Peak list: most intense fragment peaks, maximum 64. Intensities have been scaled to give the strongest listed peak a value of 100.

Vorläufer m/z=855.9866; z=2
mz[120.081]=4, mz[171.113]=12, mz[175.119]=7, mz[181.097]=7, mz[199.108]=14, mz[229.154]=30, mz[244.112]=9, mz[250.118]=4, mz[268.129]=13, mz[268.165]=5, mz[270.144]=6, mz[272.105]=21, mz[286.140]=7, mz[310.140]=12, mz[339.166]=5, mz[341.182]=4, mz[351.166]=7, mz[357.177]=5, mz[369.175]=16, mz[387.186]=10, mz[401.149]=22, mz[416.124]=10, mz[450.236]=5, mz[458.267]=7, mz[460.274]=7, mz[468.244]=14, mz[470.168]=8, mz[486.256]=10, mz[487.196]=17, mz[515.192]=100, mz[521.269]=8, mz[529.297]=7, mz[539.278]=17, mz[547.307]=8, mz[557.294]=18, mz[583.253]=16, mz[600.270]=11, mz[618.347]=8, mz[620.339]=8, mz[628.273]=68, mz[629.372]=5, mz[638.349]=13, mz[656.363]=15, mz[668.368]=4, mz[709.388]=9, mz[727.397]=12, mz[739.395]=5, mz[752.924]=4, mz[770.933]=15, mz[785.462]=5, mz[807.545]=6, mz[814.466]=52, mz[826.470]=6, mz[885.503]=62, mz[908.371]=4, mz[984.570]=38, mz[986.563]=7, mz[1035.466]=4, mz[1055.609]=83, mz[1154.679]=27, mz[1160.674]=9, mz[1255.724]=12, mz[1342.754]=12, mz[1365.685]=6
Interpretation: VAPTSTVAVAPVASALEK (almost certain)
Precursor error: +1.3 ppm
Explained intensity: 52%
Backbone bonds with an ion: 12 of 17
Neutral mass: 1709.959 Da
Assigned peaks: {"460.274": "y4", "547.307": "y5", "618.347": "y6", "814.466": "y8", "885.503": "y9", "984.570": "y10", "1055.609": "y11", "1154.679": "y12", "1255.724": "y13", "1342.754": "y14", "770.933": "y16++", "171.113": "b2", "268.165": "b3", "557.294": "b6", "656.363": "b7", "727.397": "b8", "826.470": "b9", "529.297": "y5-H2O", "539.278": "b6-H2O", "638.349": "b7-H2O", "709.388": "b8-H2O", "181.097": "int(PT-H2O)", "199.108": "int(PT)", "268.129": "int(PTS-H2O)", "270.144": "int(APT)", "286.140": "int(PTS)", "357.177": "int(APTS)", "387.186": "int(PTST)", "486.256": "int(PTSTV)"}

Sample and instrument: Source organism: Homo sapiens. Sample details: material: peripheral blood mononuclear cell nuclear extract; treatment: none (nuclear proteome); extract: nuclear extract, FASP digest; method: label-free, SAX fractionation; fraction: SAX pH 11. Fragmentation = HCD.